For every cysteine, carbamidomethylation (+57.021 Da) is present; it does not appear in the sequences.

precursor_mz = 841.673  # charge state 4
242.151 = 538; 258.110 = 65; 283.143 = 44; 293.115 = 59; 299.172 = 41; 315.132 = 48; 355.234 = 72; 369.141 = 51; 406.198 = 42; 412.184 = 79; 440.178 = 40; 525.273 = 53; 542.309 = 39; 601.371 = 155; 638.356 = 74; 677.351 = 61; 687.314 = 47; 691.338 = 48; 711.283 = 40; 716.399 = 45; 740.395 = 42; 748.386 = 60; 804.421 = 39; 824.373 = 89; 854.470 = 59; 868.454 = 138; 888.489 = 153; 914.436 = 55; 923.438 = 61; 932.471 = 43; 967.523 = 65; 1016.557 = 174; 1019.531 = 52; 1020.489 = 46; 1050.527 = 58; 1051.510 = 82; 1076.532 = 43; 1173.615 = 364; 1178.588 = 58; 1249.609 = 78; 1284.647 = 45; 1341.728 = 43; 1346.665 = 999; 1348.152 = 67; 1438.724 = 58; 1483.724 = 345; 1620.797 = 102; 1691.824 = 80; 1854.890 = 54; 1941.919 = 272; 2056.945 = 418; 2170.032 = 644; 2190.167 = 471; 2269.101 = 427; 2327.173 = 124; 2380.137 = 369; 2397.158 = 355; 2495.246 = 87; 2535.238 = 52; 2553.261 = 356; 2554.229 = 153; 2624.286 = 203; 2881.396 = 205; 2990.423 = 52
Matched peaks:
601.371 → y(5)
716.399 → y(6) +D
888.489 → y(8) +TA
1019.531 → y(9) +M
1249.609 → y(11) +TE
1346.665 → y(12) +P
1483.724 → y(13) +H
1620.797 → y(14) +H
1691.824 → y(15) +A
1854.890 → y(16) +Y
1941.919 → y(17) +S
2056.945 → y(18) +D
2170.032 → y(19) +I
2269.101 → y(20) +V
2397.158 → y(21) +Q
2553.261 → y(23) +GV
2624.286 → y(24) +A
1348.152 → y(25)++ +A
2881.396 → y(27) +GE
242.151 → b(2) +LQ
355.234 → b(3) +L
740.395 → b(7)
868.454 → b(9) +AG
967.523 → b(10) +V
2380.137 → y(21)-NH3
2535.238 → y(23)-H2O
932.471 → b(18)-NH3++
2327.173 → b(22)-H2O
258.110 → int GEA
299.172 → int LQG
315.132 → int QGE
Candidates, best first:
- LQLQGEAAGVQVIDSYAHHPTEMTADLEAIR (0.99)
PTMs: none | Molecular formula: C145H231N41O49S | Backbone bonds with an ion: 22 of 30 | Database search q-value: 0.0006 | Protein match: UDP-N-acetylmuramate--L-alanine ligase (murC, A0ABY3YWV4) | Taxon: Streptomyces rimosus | Observed mass: 3362.663 Da | Stretches of unproven order: L1-Q2, G5-E6, T21-E22, T24-A25, L27-R31

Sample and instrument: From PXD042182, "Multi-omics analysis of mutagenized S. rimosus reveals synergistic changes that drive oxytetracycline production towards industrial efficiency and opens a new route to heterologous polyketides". Sample species: Streptomyces rimosus subsp. rimosus. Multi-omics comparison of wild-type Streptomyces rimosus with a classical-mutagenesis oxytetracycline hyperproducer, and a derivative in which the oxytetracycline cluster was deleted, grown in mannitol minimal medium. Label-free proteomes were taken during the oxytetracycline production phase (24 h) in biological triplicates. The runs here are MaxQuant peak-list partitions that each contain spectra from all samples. The sample: material: cells. The enzyme used for digestion was trypsin. Measured on Q Exactive HF. Note that fragments of known charge are reported as if singly charged.